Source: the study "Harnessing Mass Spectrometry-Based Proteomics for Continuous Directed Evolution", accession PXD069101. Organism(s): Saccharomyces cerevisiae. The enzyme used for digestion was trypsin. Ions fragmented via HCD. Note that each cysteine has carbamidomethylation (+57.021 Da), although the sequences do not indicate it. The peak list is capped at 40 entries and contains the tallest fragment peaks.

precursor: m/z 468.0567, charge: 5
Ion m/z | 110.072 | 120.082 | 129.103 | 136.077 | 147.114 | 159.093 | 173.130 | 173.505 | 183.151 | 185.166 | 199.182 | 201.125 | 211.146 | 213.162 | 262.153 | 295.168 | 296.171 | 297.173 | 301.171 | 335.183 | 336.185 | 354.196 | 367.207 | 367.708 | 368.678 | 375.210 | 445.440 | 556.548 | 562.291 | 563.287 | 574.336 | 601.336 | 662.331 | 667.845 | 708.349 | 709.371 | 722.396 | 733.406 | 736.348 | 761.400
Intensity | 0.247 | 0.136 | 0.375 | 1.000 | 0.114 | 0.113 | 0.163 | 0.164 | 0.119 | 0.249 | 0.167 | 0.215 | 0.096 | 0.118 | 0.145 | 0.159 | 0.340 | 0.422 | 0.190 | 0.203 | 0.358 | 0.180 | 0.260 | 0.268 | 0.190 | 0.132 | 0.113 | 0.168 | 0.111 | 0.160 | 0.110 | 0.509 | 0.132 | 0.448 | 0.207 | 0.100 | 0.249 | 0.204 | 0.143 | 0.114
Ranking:
#1 IPAEHLNVKPLEEQHPLESR (confidence 90%)
Modifications: none; Calculated mass: 2335.2284 Da; Error: +8.0 ppm; Bond coverage: 5 of 19; From protein: Oxysterol-binding protein homolog 4 (KES1, P35844); Residues: 295-314; Taxon: Saccharomyces cerevisiae; Order not shown by the fragments: A3-K9, P10-H15, P16-E18, S19-R20
Fragment annotation: y5 601.336, y11 2+ 667.845, immonium H 110.072, y5 2+ 301.171, y2 262.153, internal-PAEHLN 662.331, a2 183.151, y19 5+ 445.440, y18 3+ 709.371, b2 211.146